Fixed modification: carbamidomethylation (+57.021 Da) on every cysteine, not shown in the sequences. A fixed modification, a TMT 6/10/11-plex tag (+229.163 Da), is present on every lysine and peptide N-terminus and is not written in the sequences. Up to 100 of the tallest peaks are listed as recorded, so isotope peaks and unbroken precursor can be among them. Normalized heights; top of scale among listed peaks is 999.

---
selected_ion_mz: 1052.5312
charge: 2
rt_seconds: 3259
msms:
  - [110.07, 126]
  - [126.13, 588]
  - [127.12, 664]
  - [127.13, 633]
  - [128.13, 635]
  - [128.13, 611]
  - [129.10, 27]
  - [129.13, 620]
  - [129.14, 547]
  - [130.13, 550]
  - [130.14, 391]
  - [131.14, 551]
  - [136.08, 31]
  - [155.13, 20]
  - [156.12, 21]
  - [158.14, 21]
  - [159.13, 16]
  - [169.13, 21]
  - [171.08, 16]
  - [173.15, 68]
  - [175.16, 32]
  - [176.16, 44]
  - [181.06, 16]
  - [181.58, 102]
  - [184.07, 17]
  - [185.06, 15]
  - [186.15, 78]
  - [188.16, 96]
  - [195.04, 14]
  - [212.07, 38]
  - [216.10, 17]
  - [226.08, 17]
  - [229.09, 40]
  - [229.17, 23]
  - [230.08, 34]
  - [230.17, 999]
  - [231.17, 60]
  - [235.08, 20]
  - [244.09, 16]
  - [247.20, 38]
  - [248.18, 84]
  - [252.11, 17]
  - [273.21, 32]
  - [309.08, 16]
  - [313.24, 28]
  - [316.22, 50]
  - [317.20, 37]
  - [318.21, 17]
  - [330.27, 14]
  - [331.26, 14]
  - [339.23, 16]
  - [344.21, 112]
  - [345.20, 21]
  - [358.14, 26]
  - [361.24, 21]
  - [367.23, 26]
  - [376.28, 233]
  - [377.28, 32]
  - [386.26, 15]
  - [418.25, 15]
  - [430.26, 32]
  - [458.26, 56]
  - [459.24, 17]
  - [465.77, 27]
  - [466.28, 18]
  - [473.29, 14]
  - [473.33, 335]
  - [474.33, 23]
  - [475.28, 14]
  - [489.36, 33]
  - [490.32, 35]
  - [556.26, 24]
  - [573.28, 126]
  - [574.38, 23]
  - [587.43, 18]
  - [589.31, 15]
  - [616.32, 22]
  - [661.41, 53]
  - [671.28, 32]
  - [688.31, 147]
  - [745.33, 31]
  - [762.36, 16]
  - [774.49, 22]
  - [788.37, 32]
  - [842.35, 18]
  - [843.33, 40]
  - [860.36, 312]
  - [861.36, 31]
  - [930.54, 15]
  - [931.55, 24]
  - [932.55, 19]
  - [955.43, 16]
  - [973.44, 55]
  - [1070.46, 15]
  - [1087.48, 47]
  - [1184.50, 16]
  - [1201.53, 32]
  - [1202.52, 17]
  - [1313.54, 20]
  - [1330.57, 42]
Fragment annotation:
reporter 126.13
reporter 127.12
reporter 127.13
reporter 128.13
reporter 128.13
reporter 129.13
reporter 129.14
reporter 130.13
reporter 130.14
reporter 131.14
cleaved tag 230.17
cleaved tag iso1 231.17
a1+ 316.22
b1+ 344.21
internal NNE 358.14
y1+ 376.28
y1+ iso1 377.28
a2+ 430.26
b2+ 458.26
y2+ 473.33
y2+ iso1 474.33
b3-NH3+ 556.26
b3+ 573.28
y3+ 574.38
y4+ 661.41
b4-NH3+ 671.28
b4+ 688.31
b5+ 745.33
y5+ 774.49
b6-H2O+ 842.35
b6-NH3+ 843.33
b6+ 860.36
b6+ iso1 861.36
b7-H2O+ 955.43
b7+ 973.44
b8-NH3+ 1070.46
b8+ 1087.48
b9-NH3+ 1184.50
b9+ 1201.53
b10-NH3+ 1313.54
b10+ 1330.57
Matches:
1. NNDDGDINNEISTPK [near certain]
Modified residues: only the fixed ones; Chemical formula: C81[13C]8H144N22[15N]2O34; Monoisotopic mass: 2103.0486 Da; Bond coverage: 14 of 14; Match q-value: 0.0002; Taxon: Plasmodium falciparum; Precursor neutral mass: 2103.048 Da

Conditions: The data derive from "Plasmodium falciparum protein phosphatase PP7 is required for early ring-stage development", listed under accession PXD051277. The origin of the sample is Plasmodium falciparum 3D7. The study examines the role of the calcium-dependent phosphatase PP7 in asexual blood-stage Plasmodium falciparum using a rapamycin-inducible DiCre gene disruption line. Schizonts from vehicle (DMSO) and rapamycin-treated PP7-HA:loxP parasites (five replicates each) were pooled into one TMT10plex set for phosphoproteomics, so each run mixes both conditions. Sample details: strain: 3D7 DiCre PP7-HA:loxP; material: schizonts (saponin-lysed parasite pellet); medium: RPMI 1640 with Albumax II in human erythrocytes; extract: SMOAC phosphopeptide enrichment, basic reversed-phase fractionation; tmt channels: vehicle (DMSO) vs rapamycin-induced PP7 disruption, 5 each; fraction: fraction 4. Enzymatic digestion was performed using trypsin. Run on Orbitrap Eclipse, fragmented with HCD.